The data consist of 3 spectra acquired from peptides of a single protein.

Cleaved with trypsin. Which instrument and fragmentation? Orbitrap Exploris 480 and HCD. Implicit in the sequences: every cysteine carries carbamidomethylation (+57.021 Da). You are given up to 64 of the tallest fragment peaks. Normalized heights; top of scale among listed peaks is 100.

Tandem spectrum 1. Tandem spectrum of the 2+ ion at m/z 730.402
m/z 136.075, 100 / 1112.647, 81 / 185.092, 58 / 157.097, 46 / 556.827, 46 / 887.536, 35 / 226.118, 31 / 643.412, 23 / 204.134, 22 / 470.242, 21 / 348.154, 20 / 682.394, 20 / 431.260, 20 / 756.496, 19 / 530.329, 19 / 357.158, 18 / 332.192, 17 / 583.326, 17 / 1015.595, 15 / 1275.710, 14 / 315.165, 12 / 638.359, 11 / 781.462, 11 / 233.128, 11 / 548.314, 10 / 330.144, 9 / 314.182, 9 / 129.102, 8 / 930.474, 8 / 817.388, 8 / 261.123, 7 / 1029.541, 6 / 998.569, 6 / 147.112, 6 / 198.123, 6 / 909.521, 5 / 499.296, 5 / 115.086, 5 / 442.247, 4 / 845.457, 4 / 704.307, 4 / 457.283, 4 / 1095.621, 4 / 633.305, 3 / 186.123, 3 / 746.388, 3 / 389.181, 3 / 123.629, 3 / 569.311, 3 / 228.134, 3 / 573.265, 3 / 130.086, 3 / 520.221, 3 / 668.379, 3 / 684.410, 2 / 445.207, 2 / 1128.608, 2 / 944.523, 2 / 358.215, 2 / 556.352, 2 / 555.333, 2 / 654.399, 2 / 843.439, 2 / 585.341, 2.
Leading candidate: SPYPQMIIVVQGK, 99%
Explained peaks:
ion	m/z
y1-H2O	129.102
y1-NH3	130.086
imm. Y	136.075
y1	147.112
a2	157.097
b2	185.092
y2-H2O	186.123
internal PQ-CO	198.123
y2	204.134
internal PQ	226.118
internal VQ	228.134
internal PY-CO	233.128
internal PY	261.123
y3-H2O	314.182
y3-NH3	315.165
b3-H2O	330.144
y3	332.192
b3	348.154
internal PQM	357.158
internal MII	358.215
internal YPQ	389.181
y4	431.260
b4	445.207
internal MIIV	457.283
internal PQMI	470.242
internal YPQM	520.221
y5	530.329
y10-NH3^2	548.314
y10^2	556.827
b5	573.265
internal PQMII	583.326
y11^2	638.359
y6	643.412
internal PQMIIV	682.394
b6	704.307
y7	756.496
b7	817.388
y8	887.536
b8	930.474
y9-NH3	998.569
y9	1015.595
b9	1029.541
y10-NH3	1095.621
y10	1112.647
b10	1128.608
y11	1275.710

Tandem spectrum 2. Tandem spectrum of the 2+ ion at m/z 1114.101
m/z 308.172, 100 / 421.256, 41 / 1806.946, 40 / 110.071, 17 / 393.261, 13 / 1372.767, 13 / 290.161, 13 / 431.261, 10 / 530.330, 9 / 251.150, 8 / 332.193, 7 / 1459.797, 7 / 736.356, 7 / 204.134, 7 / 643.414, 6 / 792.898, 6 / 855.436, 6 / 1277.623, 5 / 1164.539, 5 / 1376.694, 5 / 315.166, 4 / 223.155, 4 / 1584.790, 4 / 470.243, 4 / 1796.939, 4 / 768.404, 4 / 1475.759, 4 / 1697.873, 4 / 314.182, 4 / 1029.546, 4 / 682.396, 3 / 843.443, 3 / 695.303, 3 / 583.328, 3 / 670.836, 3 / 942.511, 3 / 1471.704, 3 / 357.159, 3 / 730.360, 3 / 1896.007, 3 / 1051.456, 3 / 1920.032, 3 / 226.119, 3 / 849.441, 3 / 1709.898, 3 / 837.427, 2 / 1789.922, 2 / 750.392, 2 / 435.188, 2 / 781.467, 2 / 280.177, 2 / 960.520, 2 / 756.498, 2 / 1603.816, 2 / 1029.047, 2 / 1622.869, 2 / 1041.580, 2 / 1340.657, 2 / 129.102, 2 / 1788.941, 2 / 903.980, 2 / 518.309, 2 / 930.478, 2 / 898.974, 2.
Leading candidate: GLHLPSYSPYPQMIIVVQGK, 99%
Explained peaks:
ion	m/z
imm. H	110.071
y1-H2O	129.102
y2	204.134
internal LH-CO	223.155
internal PQ	226.119
internal LH	251.150
a3	280.177
b3-H2O	290.161
b3	308.172
y3-H2O	314.182
y3-NH3	315.166
y3	332.193
internal PQM	357.159
a4	393.261
b4	421.256
y4	431.261
internal PSYS	435.188
internal PQMI	470.243
b5	518.309
y5	530.330
internal PQMII	583.328
y6	643.414
b12^2	670.836
internal PQMIIV	682.396
internal PSYSPY	695.303
internal PYPQMI	730.360
b13^2	736.356
b7-H2O	750.392
y7	756.498
b7	768.404
b14^2	792.898
b8-H2O	837.427
b15^2	849.441
b8	855.436
b16^2	898.974
y16^2	903.980
y17^2	960.520
y18^2	1029.047
y18^2 isotope	1029.546
b12	1340.657
y12	1372.767
y13	1459.797
b13	1471.704
b14	1584.790
y14	1622.869
b15	1697.873
y15	1709.898
y16-H2O	1788.941
y16-NH3	1789.922
b16	1796.939
y16	1806.946
b17	1896.007
y17	1920.032

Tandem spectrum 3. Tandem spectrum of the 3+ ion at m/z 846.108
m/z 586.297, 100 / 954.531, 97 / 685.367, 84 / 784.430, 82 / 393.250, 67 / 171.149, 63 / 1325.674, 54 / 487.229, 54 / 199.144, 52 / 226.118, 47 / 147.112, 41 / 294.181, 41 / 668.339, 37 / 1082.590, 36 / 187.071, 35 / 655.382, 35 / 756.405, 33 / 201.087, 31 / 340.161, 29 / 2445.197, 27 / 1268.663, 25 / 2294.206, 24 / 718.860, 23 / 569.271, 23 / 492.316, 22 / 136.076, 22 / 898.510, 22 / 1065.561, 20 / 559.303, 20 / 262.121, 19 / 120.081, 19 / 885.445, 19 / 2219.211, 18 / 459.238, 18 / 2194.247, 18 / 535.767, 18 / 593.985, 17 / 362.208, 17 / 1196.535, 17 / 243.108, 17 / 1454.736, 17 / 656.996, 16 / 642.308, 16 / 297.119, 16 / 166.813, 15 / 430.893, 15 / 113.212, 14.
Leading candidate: VVPQNFVVAEQGGEQGLEYVVFK, 98%
Explained peaks:
ion	m/z
imm. F	120.081
imm. Y	136.076
y1	147.112
a2	171.149
internal GE	187.071
b2	199.144
internal AE	201.087
internal PQ	226.118
internal QN	243.108
internal NF	262.121
y2	294.181
internal PQN	340.161
internal YVV	362.208
y3	393.250
internal PQNF	487.229
y4	492.316
internal PQNFV	586.297
y5	655.382
b6-NH3	668.339
b6	685.367
y13-NH3^2	718.860
b7	784.430
b9	954.531
b10-H2O	1065.561
y9	1082.590
b12	1268.663
b13	1325.674
b14	1454.736

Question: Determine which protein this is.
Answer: Cupin type-1 domain-containing protein (GLYMA_13G123500, A0A0R0GMV1, Glycine max).

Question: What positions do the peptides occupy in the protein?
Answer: GLHLPSYSPYPQMIIVVQGK (80-99), SPYPQMIIVVQGK (87-99), VVPQNFVVAEQGGEQGLEYVVFK (447-469).

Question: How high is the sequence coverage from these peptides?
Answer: The covered part amounts to 43 of 489 residues (9%).